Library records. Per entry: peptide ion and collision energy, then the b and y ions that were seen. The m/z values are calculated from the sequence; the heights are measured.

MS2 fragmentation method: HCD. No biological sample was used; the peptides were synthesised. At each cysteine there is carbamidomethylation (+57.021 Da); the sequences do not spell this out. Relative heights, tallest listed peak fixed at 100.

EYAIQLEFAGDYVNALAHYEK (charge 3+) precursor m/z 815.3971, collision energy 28
147.113 28 y1
293.113 59 b2
364.150 99 b3
439.219 11 y3
473.243 8 y8^2+
477.234 10 b4
576.278 31 y4
604.309 11 y10^2+
605.293 13 b5
647.315 44 y5
690.333 48 y12^2+
718.377 14 b6
725.852 59 y13^2+
760.399 30 y6
799.386 89 y14^2+
831.436 38 y7
863.907 77 y15^2+
920.449 100 y16^2+
945.479 75 y8
984.479 99 y17^2+
1041.021 44 y18^2+
1044.547 45 y9
1076.539 42 y19^2+
1207.611 15 y10
1379.659 31 y12

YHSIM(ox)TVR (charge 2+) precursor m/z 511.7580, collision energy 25
175.119 4 y1
274.187 2 y2
301.130 86 b2
375.235 2 y3
388.162 8 b3
430.226 57 y7^2+
522.270 5 y4
635.354 10 y5
722.387 100 y6
848.397 1 b7
859.445 1 y7

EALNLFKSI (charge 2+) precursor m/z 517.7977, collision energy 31
132.102 37 y1
201.087 97 b2
219.134 54 y2
314.171 12 b3
347.229 100 y3
417.758 6 y7^2+
428.214 15 b4
494.297 91 y4
541.298 9 b5
607.381 54 y5
721.424 78 y6
834.508 31 y7
903.493 9 b8
905.545 5 y8

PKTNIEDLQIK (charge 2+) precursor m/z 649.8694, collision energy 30
147.113 25 y1
226.155 79 b2
260.197 18 y2
327.203 11 b3
388.255 7 y3
441.246 6 b4
501.340 24 y4
520.275 7 b9^2+
537.295 3 y9^2+
554.330 9 b5
601.343 47 y10^2+
616.366 10 y5
683.372 5 b6
745.409 31 y6
798.399 14 b7
858.493 15 y7
911.483 8 b8
972.536 31 y8
1039.542 26 b9
1073.584 100 y9
1152.626 8 b10
1201.679 7 y10

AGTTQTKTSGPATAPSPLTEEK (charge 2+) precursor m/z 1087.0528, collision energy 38
129.066 4 b2
147.113 10 y1
230.114 35 b3
276.155 27 y2
331.161 11 b4
405.198 12 y3
459.220 9 b5
506.246 48 y4
560.267 9 b6
619.330 12 y5
716.383 100 y6
789.410 15 b8
803.415 9 y7
900.467 77 y8
971.504 19 y9
1273.638 9 b14
1297.663 10 y13
1384.695 15 y14

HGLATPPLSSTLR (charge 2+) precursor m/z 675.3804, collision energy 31
175.119 7 y1
195.088 46 b2
308.172 27 b3
379.209 20 b4
435.756 7 y8^2+
480.257 24 b5
481.259 5 b10^2+
773.452 7 y7
870.504 100 y8
971.552 27 y9
1042.589 37 y10
1155.673 24 y11
1212.695 32 y12

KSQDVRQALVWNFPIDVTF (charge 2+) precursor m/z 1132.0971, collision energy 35
166.086 8 y1
216.134 4 b2
267.134 50 y2
344.193 6 b3
366.202 4 y3
459.220 41 b4
481.229 3 y4
513.788 14 b9^2+
558.288 6 b5
563.322 31 b10^2+
594.313 1 y5
656.362 26 b11^2+
691.366 100 y6
713.383 83 b12^2+
714.389 28 b6
786.918 87 b13^2+
835.444 25 b14^2+
838.435 27 y7
842.448 9 b7
891.986 14 b15^2+
913.485 20 b8
949.500 43 b16^2+
952.477 2 y8
999.034 16 b17^2+
1026.569 38 b9
1049.558 7 b18^2+
1125.637 79 b10
1138.557 4 y9
1311.717 19 b11
1425.760 13 b12
1572.828 3 b13

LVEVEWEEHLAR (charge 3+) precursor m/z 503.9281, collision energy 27
175.119 5 y1
213.160 33 b2
246.156 7 y2
313.174 1 y5^2+
342.202 7 b3
359.240 6 y3
377.696 3 y6^2+
470.735 21 y7^2+
496.299 10 y4
535.257 27 y8^2+
584.791 31 y9^2+
625.342 14 y5
649.312 100 y10^2+
698.846 23 y11^2+
754.384 18 y6
940.464 18 y7
1069.506 13 y8
1168.575 1 y9